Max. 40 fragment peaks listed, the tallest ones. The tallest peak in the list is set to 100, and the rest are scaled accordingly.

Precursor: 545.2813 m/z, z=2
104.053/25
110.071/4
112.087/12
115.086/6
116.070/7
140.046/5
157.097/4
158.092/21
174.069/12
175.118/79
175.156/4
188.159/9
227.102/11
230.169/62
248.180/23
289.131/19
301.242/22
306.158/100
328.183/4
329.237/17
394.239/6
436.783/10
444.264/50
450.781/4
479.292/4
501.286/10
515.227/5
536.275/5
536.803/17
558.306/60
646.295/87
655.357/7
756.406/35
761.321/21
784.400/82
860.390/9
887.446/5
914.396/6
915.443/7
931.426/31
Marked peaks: y1 (175.12) | y2 (306.16) | y6 (646.30) | y7 (761.32) | b1 (329.24) | b2 (444.26) | b3 (501.29) | b4 (558.31) | b5 (655.36) | b6 (784.40) | b7 (915.44) | y1-NH3 (158.09) | y2-NH3 (289.13) | y4-NH3 (515.23) | a1 (301.24) | a6 (756.41) | a7 (887.45) | parent-H2O(2+) (536.28) | int. PE (227.10) | imm. M (104.05) | imm. R-NH3 (112.09) | tag ion (230.17)
Potential peptides:
#1 (+229.16)-VDGGPEMR | 99%
Calculated mass: 1088.5487 Da | Mass error: -0.6 ppm | Bonds covered: 7 of 7 | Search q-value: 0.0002 | Organism: Nematostella vectensis | Precursor neutral mass: 1088.548 Da | Order not fixed by the main ion series: none

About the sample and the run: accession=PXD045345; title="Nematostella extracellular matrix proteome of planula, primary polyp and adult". The analysed material came from Nematostella vectensis. Conditions of this sample: material: decellularized mesoglea (extracellular matrix). Peptides were generated by digestion with trypsin. Measurements were performed with Q Exactive as the instrument.